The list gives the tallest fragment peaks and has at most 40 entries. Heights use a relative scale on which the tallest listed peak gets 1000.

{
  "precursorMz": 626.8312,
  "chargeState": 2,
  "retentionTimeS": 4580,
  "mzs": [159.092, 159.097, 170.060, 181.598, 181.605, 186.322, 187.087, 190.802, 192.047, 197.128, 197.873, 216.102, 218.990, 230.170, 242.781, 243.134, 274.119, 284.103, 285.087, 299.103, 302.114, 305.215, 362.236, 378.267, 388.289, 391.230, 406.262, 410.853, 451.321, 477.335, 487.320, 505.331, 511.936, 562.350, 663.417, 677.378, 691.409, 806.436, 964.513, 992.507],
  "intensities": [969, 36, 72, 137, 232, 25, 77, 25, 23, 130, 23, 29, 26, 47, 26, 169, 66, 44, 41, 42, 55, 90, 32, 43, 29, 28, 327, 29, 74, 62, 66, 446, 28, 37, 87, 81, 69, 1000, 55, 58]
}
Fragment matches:
406.262	b1 +(+304.21)-T
505.331	b2 +V
691.409	b3 +W
806.436	b4 +D
992.507	b5 +W
243.134	y2-18
487.320	b2-18
378.267	a1
477.335	a2
663.417	a3
274.119	WD-28 internal
302.114	WD internal
159.092	W immonium
305.215	tag ion
Sequence: (+304.21)-TVWDWEL [90%]
Modified residues: a TMTpro tag on the N-terminus | Calculated monoisotopic mass: 1251.6460 Da | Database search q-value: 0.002 | From protein: Endoplasmin (Hsp90b1, P08113) | Location: 329-335 | Cleavage: one end was not made by the enzyme

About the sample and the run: Species sampled: Mus musculus. Experimental condition: multiplex: pooled TMTpro-16plex channels of mixed experimental conditions. Protein cleavage by trypsin. The instrument was Orbitrap Eclipse, and the fragmentation method was HCD.